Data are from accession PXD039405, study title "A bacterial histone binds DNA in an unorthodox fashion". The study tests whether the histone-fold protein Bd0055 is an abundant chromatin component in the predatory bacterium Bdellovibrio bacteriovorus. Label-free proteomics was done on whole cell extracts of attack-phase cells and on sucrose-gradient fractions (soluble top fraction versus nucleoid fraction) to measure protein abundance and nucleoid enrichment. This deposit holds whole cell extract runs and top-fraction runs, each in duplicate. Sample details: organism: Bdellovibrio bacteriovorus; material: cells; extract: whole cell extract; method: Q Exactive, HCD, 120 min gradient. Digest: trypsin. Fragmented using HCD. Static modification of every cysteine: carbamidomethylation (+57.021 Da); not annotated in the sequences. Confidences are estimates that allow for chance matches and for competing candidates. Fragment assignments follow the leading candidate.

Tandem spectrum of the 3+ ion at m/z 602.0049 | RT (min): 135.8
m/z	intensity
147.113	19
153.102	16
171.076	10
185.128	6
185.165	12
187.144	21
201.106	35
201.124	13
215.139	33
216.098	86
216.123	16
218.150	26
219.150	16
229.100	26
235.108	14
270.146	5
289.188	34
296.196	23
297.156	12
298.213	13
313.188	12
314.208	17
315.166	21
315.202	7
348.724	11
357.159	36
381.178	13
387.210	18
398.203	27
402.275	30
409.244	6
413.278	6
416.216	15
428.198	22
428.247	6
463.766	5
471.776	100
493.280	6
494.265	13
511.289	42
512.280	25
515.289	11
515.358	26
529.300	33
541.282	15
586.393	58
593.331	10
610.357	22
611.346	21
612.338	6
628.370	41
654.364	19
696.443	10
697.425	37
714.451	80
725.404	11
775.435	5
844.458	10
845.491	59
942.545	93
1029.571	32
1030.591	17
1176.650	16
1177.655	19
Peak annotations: y1 (147.113), y2 (218.150), y3 (289.188), y4 (402.275), y5 (515.358), y6 (586.393), y7 (714.451), y8 (845.491), y9 (942.545), y9++ (471.776), y10 (1029.571), y10++ (515.289), y11 (1176.650), b2 (216.098), b3 (315.166), b4 (416.216), b5 (529.300), b6 (628.370), b7 (775.435), y2-NH3 (201.124), y7-NH3 (697.425), b3-H2O (297.156), b4-H2O (398.203), b5-H2O (511.289), b6-H2O (610.357), b6-NH3 (611.346), b8-H2O (844.458), int AL (185.128), int TL-CO (187.144), int PM-CO (201.106), int TL (215.139), int PM (229.100), int FS (235.108), int VTL-H2O (296.196), int ALL (298.213), int QAL (313.188), int VTL (314.208), int PMQ (357.159), int VTLV (413.278), int PMQA (428.198), int NVTL (428.247), int PMQAL (541.282), int PMQALL (654.364), y11 isotope (1177.655)
Leading candidate: TNVTLVFSPMQALLAAK (almost certain)
Mods: none
Molecular formula: C82H138N20O23S
Precursor mass error: -2.0 ppm
Bonds covered: 15 of 16
Protein match: Probable transaldolase (tal, Q6MRM6)
Position in protein: 104-120
Species: Bdellovibrio bacteriovorus
Precursor neutral mass: 1802.993 Da
Residues the ladder does not order: T1-N2